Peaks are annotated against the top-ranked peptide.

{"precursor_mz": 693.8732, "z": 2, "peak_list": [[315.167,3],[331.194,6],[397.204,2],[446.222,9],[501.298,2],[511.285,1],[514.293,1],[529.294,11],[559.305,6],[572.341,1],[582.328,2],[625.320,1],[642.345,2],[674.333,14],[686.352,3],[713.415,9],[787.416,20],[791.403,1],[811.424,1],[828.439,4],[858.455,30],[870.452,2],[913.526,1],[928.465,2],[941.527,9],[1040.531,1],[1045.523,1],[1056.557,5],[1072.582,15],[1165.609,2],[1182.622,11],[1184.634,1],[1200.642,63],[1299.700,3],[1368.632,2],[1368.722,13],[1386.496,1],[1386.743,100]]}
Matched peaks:
precursor	1386.74
y10	1200.64
y8	858.46
y7	787.42
y9	1072.58
y6	674.33
b4	529.29
y10-H2O	1182.62
y4	446.22
b8	941.53
b6	713.42
y5	559.31
y3	331.19
b9	1056.56
b7	828.44
y11	1299.70
b3	315.17
a4	501.30
b5-H2O	582.33
a8	913.53
b4-H2O	511.29
b7-NH3	811.42
Peptide candidates:
#1 SVQK(+86.04)ALDLDPSK, probability 90%
Calculated mass: 1385.7402 Da; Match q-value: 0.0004; Protein: 3-ketoacyl-CoA thiolase, mitochondrial (Acaa2, Q8BWT1); Neutral mass: 1385.732 Da; Termini: one end was not made by the enzyme; Residues the ladder does not order: P10-K12

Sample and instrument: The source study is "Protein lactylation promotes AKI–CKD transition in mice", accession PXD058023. The biological material was derived from Mus musculus. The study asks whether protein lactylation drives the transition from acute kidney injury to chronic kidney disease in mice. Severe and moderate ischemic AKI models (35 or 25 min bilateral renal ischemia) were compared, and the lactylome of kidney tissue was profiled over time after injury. Protease: trypsin. Tandem mass spectra were obtained on timsTOF Pro. Fragment m/z values are singly charged equivalents where a charge could be assigned, and as recorded otherwise.